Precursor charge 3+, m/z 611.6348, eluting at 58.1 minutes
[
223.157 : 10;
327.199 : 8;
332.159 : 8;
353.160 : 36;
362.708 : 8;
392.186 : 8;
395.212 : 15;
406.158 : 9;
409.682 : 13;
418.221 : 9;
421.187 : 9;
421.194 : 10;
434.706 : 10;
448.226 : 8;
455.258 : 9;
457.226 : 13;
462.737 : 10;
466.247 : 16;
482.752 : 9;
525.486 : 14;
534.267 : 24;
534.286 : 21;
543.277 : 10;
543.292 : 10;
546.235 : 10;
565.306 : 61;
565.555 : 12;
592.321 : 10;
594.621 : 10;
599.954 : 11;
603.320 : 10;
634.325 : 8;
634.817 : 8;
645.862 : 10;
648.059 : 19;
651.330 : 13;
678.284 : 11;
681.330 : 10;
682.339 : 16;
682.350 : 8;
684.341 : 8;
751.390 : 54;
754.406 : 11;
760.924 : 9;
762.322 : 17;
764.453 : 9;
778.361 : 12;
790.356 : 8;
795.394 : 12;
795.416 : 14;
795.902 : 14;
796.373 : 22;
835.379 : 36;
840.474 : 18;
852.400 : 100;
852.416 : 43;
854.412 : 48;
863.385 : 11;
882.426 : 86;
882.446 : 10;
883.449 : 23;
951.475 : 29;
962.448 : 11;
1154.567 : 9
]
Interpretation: TNHIVWMVGNFLDMR
How sure: 99%
Mass error: -2.0 ppm; Matched intensity: 44%; Bond coverage: 10 of 14; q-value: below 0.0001; Precursor neutral mass: 1831.883 Da; Order not fixed by the main ion series: T1-H3, D13-R15
Interpreted peaks:
[
223.157 : 10 <?>;
327.199 : 8 <?>;
332.159 : 8 <?>;
353.160 : 36 <b_3>;
362.708 : 8 <?>;
392.186 : 8 <?>;
395.212 : 15 <?>;
406.158 : 9 <?>;
409.682 : 13 <?>;
418.221 : 9 <?>;
421.187 : 9 <y_3>;
421.194 : 10 <?>;
434.706 : 10 <?>;
448.226 : 8 <b_4-H2O>;
455.258 : 9 <?>;
457.226 : 13 <?>;
462.737 : 10 <?>;
466.247 : 16 <b_4>;
482.752 : 9 <?>;
525.486 : 14 <?>;
534.267 : 24 <y_4>;
534.286 : 21 <?>;
543.277 : 10 <?>;
543.292 : 10 <?>;
546.235 : 10 <?>;
565.306 : 61 <b_5>;
565.555 : 12 <?>;
592.321 : 10 <?>;
594.621 : 10 <?>;
599.954 : 11 <?>;
603.320 : 10 <?>;
634.325 : 8 <?>;
634.817 : 8 <?>;
645.862 : 10 <?>;
648.059 : 19 <?>;
651.330 : 13 <?>;
678.284 : 11 <?>;
681.330 : 10 <y_5>;
682.339 : 16 <?>;
682.350 : 8 <?>;
684.341 : 8 <y_11++>;
751.390 : 54 <b_6>;
754.406 : 11 <?>;
760.924 : 9 <?>;
762.322 : 17 <?>;
764.453 : 9 <?>;
778.361 : 12 <y_6-NH3>;
790.356 : 8 <?>;
795.394 : 12 <y_6>;
795.416 : 14 <?>;
795.902 : 14 <?>;
796.373 : 22 <?>;
835.379 : 36 <y_7-NH3>;
840.474 : 18 <?>;
852.400 : 100 <y_7>;
852.416 : 43 <?>;
854.412 : 48 <?>;
863.385 : 11 <?>;
882.426 : 86 <b_7>;
882.446 : 10 <?>;
883.449 : 23 <?>;
951.475 : 29 <y_8>;
962.448 : 11 <?>;
1154.567 : 9 <?>
]

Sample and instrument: This one is from Chryseobacterium nematophagum. enzyme=trypsin. The spectra were recorded on timsTOF HT.